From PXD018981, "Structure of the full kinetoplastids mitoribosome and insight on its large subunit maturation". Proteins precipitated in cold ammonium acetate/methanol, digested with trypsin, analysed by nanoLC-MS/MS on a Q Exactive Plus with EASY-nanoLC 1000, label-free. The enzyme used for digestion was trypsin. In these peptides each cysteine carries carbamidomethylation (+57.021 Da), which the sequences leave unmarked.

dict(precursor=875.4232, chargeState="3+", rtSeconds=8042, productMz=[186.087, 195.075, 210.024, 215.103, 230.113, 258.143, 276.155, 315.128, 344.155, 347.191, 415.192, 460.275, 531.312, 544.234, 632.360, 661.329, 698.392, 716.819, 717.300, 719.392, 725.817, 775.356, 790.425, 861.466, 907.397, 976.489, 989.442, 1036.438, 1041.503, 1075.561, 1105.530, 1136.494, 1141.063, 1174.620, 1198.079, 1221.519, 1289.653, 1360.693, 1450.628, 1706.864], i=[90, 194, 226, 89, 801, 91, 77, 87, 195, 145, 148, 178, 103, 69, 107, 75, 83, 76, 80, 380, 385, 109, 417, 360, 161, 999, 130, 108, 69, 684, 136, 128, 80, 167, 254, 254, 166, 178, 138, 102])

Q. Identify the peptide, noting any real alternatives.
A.
1) TQNAEDMKAFQADVVDAASTALAEK (prob. 0.99)

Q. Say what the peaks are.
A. 186.087 int. NA; 215.103 int. DV; 230.113 b2; 258.143 y2-H2O; 276.155 y2; 315.128 int. NAE; 344.155 b3; 347.191 y3; 415.192 b4; 460.275 y4; 531.312 y5; 544.234 b5; 632.360 y6; 716.819 b13-H2O++; 717.300 b13-NH3++; 719.392 y7; 725.817 b13++; 775.356 b14++; 790.425 y8; 861.466 y9; 976.489 y10; 989.442 b9; 1075.561 y11; 1105.530 y21++; 1136.494 b10; 1141.063 y22++; 1174.620 y12; 1198.079 y23++; 1289.653 y13; 1360.693 y14; 1450.628 b13; 1706.864 y17

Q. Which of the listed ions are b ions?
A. b2, b3, b4, b5, b9, b10, b13 and b14.

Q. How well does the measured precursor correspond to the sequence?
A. The theoretical value, m/z 875.4218, yields a relative error of +1.6 ppm.